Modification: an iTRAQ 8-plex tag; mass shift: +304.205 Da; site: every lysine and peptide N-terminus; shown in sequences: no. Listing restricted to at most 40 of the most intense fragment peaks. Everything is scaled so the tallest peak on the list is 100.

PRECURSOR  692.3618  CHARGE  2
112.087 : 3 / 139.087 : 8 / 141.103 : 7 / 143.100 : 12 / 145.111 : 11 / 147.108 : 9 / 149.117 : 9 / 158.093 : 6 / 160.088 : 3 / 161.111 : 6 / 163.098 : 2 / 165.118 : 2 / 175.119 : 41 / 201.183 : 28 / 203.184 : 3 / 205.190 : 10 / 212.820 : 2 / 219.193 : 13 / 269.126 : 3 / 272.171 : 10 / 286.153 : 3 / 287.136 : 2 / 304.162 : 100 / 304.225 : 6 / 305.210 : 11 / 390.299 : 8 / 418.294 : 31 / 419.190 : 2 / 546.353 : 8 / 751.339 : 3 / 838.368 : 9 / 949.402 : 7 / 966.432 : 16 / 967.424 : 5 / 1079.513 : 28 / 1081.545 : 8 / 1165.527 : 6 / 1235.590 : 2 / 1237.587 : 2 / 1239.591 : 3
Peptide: IQSGQFDER [99%]
Mods: only the fixed ones
Theoretical neutral mass: 1382.7097 Da
Precursor error: -0.5 ppm
Share of listed intensity explained: 53%
Cleavages seen: 6 of 8
Protein: Creatine kinase U-type, mitochondrial (A0A3Q1FIJ3)
Protein positions: 148-156
Taxon: Acanthochromis polyacanthus
Residues the ladder does not order: G4-F6
Ion assignments:
| m/z | ion |
|---|---|
| 304.162 | y2 |
| 175.119 | y1 |
| 418.294 | b1 |
| 966.432 | y8 |
| 838.368 | y7 |
| 390.299 | a1 |
| 546.353 | b2 |
| 949.402 | y8-NH3 |
| 158.093 | y1-NH3 |
| 751.339 | y6 |
| 112.087 | imm. R-NH3 |
| 286.153 | y2-H2O |
| 287.136 | y2-NH3 |
| 419.190 | y3 |

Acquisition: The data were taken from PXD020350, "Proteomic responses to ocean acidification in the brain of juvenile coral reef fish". The sample under study is from Acanthochromis polyacanthus. Sample conditions: material: whole brain; time: juvenile, 5 weeks old; extract: protein, tryptic peptides, SCX fractionated; mixed channels: control and elevated CO2 (short-term, long-term, inter-generational) for sensitive and tolerant parental phenotypes. Cleavage enzyme: trypsin. For these measurements the instrument was Q Exactive HF.